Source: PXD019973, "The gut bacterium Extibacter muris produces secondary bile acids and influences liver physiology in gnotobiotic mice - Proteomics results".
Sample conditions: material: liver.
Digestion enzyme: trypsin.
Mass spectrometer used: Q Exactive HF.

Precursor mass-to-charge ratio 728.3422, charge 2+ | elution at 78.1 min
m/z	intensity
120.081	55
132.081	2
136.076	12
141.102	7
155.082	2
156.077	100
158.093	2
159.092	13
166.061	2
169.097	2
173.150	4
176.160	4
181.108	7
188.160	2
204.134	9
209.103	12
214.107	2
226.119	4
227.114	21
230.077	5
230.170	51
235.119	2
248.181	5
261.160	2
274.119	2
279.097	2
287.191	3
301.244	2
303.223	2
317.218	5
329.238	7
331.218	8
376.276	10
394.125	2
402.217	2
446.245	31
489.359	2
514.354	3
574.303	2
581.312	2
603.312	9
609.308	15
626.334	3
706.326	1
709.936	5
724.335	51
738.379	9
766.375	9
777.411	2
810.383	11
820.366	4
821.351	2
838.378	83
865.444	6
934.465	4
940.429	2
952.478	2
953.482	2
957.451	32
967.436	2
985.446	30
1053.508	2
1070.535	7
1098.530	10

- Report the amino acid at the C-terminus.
  The residue is histidine (H).

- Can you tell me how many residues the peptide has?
  Residues: 10.

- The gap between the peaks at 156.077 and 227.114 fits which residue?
  The interval measures 71.037 and matches alanine (A), residue mass 71.037.

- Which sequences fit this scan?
  [TMT6plex]-TDYDNFLMAH
Certainty: 99%
Other contenders: none close

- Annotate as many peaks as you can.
  120.08 immonium F; 136.08 immonium Y; 156.08 y1; 209.10 y2-H2O; 227.11 y2; 230.08 int. DN; 230.17 intact tag; 261.16 int. FL; 279.10 int. DY; 303.22 a1; 331.22 b1; 394.13 int. DYD; 446.25 b2; 581.31 a3; 609.31 b3; 706.33 b4-H2O; 724.34 b4; 810.38 a5; 820.37 b5-H2O; 821.35 b5-NH3; 838.38 b5; 957.45 a6; 967.44 b6-H2O; 985.45 b6; 1070.54 a7; 1098.53 b7

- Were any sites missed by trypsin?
  Missed sites: 0.